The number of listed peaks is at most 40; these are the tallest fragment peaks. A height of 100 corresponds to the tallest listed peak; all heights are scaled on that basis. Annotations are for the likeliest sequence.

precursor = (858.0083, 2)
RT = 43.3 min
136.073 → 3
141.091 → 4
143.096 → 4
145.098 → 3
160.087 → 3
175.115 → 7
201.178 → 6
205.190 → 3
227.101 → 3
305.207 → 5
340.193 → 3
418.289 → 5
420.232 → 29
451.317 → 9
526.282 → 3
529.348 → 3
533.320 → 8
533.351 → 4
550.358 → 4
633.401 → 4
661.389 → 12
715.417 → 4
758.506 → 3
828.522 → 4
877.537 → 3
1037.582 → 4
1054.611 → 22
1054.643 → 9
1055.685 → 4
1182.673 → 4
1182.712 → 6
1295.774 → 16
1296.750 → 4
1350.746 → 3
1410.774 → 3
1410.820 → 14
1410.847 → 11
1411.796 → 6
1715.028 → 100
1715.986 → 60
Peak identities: {"y5": 529.348, "y6": 715.417, "y7": 828.522, "y9": 1054.611, "y10": 1182.673, "y11": 1295.774, "b1": 420.232, "b2": 533.320, "b3": 661.389, "y9-NH3": 1037.582, "b10-NH3": 1410.774, "a3": 633.401}
Leading candidate: [iTRAQ8plex]-DLQPEIWALGLR (confidence 99%)
PTMs: an iTRAQ 8-plex tag on the N-terminus
Error: +17.5 ppm
Share of listed intensity explained: 28%
Order taken from the database: P4-E5, A8-R12

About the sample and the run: The origin of the sample is Arachis hypogaea. Sample conditions: run type: fraction series; material: shell; extract: high-pH reversed-phase peptide fraction; itraq channels: mixed treatment conditions. Proteins were digested with trypsin. Which instrument? TripleTOF 5600.